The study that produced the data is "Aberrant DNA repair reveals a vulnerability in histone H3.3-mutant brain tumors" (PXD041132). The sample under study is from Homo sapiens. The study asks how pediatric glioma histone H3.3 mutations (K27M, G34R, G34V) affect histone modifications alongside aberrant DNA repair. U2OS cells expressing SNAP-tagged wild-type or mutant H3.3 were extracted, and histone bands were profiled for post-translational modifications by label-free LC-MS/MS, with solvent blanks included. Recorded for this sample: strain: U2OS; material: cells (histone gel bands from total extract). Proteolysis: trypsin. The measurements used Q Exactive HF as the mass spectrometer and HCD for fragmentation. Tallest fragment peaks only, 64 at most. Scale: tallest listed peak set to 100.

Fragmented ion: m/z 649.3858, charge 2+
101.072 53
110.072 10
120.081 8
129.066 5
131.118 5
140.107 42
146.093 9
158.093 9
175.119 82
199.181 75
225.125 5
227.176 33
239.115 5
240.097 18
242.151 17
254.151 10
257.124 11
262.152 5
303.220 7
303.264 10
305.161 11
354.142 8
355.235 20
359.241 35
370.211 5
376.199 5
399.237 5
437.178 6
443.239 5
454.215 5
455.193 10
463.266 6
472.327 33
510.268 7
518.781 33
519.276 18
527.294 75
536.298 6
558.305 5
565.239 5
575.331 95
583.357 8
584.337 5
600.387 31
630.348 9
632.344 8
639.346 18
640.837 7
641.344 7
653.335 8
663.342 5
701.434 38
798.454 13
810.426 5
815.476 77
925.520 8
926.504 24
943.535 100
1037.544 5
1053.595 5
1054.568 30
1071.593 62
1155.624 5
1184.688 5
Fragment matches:
- 101.072: imm Q
- 158.093: y1-17
- 175.119: y1
- 199.181: a2
- 227.176: b2
- 242.151: int(LQ)
- 257.124: int(QQ)
- 355.235: b3
- 359.241: y2
- 370.211: int(LQQ)
- 399.237: y6-18^2+
- 463.266: y7-18^2+
- 472.327: y3
- 527.294: y8-18^2+
- 536.298: y8^2+
- 583.357: y4-17
- 584.337: y9-17^2+
- 600.387: y4
- 701.434: y5
- 798.454: y6-17
- 815.476: y6
- 925.520: y7-18
- 926.504: y7-17
- 943.535: y7
- 1053.595: y8-18
- 1054.568: y8-17
- 1071.593: y8
- 1184.688: y9
Proposed peptides:
1. LLQQNTQLK(prop)R, 0.90
Explained intensity: 67%
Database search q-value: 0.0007
Protein: Transcription factor AP-4 (TFAP4, Q01664)
Residues: 106-115
Organism: Homo sapiens
Neutral mass: 1296.757 Da
Stretches of unproven order: none